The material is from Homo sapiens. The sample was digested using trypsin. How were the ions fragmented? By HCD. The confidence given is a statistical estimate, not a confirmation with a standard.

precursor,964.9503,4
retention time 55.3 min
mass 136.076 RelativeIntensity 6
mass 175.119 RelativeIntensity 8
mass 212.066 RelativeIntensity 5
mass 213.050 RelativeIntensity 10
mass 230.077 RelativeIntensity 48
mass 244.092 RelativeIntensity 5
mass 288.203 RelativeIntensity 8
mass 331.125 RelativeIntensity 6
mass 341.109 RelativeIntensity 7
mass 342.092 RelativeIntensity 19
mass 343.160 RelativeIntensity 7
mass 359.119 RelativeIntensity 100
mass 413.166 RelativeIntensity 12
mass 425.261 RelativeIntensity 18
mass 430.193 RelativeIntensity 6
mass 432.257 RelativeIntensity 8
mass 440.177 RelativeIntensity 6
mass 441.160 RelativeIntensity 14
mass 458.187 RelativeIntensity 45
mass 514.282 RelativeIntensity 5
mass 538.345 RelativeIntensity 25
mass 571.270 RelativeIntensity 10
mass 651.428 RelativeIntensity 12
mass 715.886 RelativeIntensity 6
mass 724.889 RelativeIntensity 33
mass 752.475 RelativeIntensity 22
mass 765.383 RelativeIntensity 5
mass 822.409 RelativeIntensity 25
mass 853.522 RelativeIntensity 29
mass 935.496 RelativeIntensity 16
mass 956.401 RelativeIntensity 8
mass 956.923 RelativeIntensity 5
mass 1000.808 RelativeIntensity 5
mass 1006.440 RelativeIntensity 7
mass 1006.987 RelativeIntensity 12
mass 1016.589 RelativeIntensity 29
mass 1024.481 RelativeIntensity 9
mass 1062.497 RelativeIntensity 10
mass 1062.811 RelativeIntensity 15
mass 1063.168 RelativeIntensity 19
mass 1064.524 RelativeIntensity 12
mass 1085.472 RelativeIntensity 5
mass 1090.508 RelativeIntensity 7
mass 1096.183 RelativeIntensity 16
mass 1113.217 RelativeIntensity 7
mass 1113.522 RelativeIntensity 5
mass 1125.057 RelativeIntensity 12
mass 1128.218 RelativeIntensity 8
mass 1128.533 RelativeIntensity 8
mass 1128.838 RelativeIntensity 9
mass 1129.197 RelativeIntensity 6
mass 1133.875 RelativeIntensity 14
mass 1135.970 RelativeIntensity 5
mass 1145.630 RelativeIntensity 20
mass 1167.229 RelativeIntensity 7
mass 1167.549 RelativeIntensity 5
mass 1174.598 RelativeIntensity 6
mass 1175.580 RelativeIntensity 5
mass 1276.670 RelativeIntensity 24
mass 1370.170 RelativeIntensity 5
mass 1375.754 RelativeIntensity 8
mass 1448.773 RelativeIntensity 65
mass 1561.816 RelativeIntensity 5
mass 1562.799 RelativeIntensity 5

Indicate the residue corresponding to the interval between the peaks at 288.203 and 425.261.
A residue mass of 137.059, that of histidine (H), matches the observed gap of 137.058.

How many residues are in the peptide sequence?
It has 33 residues.

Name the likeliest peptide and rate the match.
{"DNEVLTNADM(+15.99)ENFVHVHAQDGEVMEYTTILHLR": 0.99}

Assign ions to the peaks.
359.12 (b_3+) | 230.08 (b_2+) | 458.19 (b_4+) | 853.52 (y_7+) | 1016.59 (y_8+) | 538.35 (y_4+) | 1276.67 (y_10+) | 752.48 (y_6+) | 1145.63 (y_9+) | 342.09 (b_3-NH3+) | 425.26 (y_3+) | 1096.18 (y_28+++) | 441.16 (b_4-NH3+) | 1133.88 (y_29+++) | 651.43 (y_5+) | 1125.06 (y_19++) | 1006.99 (y_17++) | 571.27 (b_5+) | 213.05 (b_2-NH3+) | 1062.50 (y_27+++) | 1024.48 (y_26+++) | 288.20 (y_2+) | 175.12 (y_1+) | 341.11 (b_3-H2O+) | 343.16 (int NEV) | 430.19 (a_4+) | 1174.60 (y_20++) | 136.08 (Y immonium) | 331.13 (a_3+) | 440.18 (b_4-H2O+) | 1561.82 (y_13+) | 244.09 (int NE) | 1000.81 (y_25+++) | 212.07 (b_2-H2O+)

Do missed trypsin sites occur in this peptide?
Zero.

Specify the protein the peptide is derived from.
Leucine-rich repeats and immunoglobulin-like domains protein 1 (LRIG1, Q96JA1), residues 533 to 565.

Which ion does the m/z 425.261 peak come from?
m/z 425.261 is due to y_3+, that is, the last 3 residues (HLR), charge 1+.

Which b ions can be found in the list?
b2, b3, b4 and b5.